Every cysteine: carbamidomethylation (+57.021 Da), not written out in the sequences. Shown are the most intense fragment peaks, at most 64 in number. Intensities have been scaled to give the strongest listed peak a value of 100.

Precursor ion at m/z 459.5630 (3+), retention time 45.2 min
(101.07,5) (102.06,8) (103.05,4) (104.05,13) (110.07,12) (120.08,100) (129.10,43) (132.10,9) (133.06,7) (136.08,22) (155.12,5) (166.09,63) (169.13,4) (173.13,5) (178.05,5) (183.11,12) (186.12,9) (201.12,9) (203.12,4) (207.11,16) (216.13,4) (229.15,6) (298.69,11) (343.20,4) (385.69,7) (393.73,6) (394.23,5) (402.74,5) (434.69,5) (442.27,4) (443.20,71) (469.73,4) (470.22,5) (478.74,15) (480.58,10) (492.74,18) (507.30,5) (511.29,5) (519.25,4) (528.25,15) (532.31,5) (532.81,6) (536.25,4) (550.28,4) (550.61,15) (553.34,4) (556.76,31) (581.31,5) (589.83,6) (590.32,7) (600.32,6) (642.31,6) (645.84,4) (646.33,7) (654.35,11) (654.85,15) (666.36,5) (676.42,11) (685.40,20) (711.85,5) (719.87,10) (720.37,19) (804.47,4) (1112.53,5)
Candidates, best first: {"AYRNHQDVAGVF": "firm"}
Mods: none
Elemental formula: C61H89N19O18
Explained intensity: 49%
Cleavages seen: 7 of 11
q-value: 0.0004
Source protein: Lysophospholipase-like protein 1 (LYPLAL1, Q5VWZ2)
Residues: 134-145
Precursor neutral mass: 1375.667 Da
Order taken from the database: A1-H5
Assigned peaks:
  166.09 y1
  642.31 b5
  385.69 b6++
  443.20 b7++
  492.74 b8++
  528.25 b9++
  1112.53 b10
  556.76 b10++
  434.69 b7-NH3++
  519.25 b9-H2O++
  207.11 a2
  101.07 immonium Q
  110.07 immonium H
  120.08 immonium F
  136.08 immonium Y

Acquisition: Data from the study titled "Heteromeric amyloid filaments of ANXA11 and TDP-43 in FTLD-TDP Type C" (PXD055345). The sample originates from Homo sapiens. Recorded for this sample: material: prefrontal cortex, sarkosyl-insoluble filament extract; clinical group: FTLD-TDP type C; extract: sarkosyl-insoluble, chymotrypsin digest; fraction: 3. The proteins underwent chymotrypsin digestion. The instrument in this experiment was Q Exactive Plus; ions were fragmented by HCD.